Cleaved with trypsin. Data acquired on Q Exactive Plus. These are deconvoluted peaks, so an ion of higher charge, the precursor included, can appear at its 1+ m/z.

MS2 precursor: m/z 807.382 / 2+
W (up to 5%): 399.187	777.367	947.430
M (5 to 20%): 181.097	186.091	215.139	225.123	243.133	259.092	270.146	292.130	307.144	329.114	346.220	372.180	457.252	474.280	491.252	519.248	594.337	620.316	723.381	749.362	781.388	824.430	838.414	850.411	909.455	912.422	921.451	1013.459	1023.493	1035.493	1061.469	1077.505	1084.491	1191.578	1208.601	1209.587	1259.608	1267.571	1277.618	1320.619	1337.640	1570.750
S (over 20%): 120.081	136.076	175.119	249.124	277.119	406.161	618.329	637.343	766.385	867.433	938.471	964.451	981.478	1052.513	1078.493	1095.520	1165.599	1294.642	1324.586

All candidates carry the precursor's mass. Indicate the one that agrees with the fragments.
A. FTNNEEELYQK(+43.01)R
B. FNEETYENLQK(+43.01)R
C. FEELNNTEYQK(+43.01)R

The answer is FEELNNTEYQK(+43.01)R, option C. How many b and y ions does each candidate match? 5 for A, 3 for B and 13 for C.

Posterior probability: 0.90
Identified fragments:
* 120.081 = immonium F
* 136.076 = immonium Y
* 175.119 = y1
* 215.139 = int EL-CO
* 225.123 = int EL-H2O
* 243.133 = int EL
* 249.124 = a2
* 259.092 = int EE
* 277.119 = b2
* 292.130 = int YQ
* 346.220 = y2
* 372.180 = int EEL
* 406.161 = b3
* 457.252 = y3-NH3
* 474.280 = y3
* 491.252 = a4
* 519.248 = b4
* 620.316 = y4-NH3
* 637.343 = y4
* 749.362 = y5-NH3
* 766.385 = y5
* 850.411 = y6-NH3
* 867.433 = y6
* 964.451 = y7-NH3
* 981.478 = y7
* 1077.505 = y8-H2O
* 1078.493 = y8-NH3
* 1095.520 = y8
* 1191.578 = y9-NH3
* 1208.601 = y9
* 1320.619 = y10-NH3
* 1337.640 = y10